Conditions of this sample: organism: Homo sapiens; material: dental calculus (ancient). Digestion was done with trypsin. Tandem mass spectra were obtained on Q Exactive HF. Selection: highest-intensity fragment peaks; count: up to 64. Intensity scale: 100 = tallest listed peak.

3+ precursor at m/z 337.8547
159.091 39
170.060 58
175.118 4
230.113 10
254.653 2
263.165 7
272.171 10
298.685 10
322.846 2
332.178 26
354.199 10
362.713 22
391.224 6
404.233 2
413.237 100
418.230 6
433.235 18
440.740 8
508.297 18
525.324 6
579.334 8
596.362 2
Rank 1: WTQAPRPR
Match probability: 99%
Other candidates: none
Calculated monoisotopic mass: 1010.5410 Da | Share of listed intensity explained: 74% | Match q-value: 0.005 | Observed mass: 1010.542 Da
Peak identities: 175.118: y1 +R, 272.171: y2 +P, 525.324: y4 +PR, 263.165: y4²⁺, 596.362: y5 +A, 298.685: y5²⁺, 362.713: y6²⁺ +Q, 413.237: y7²⁺ +T, 508.297: y4-NH3, 254.653: y4-NH3²⁺, 579.334: y5-NH3, 354.199: y6-NH3²⁺, 404.233: y7-H2O²⁺, 332.178: parent-NH3³⁺, 230.113: int. TQ, 159.091: Imm-W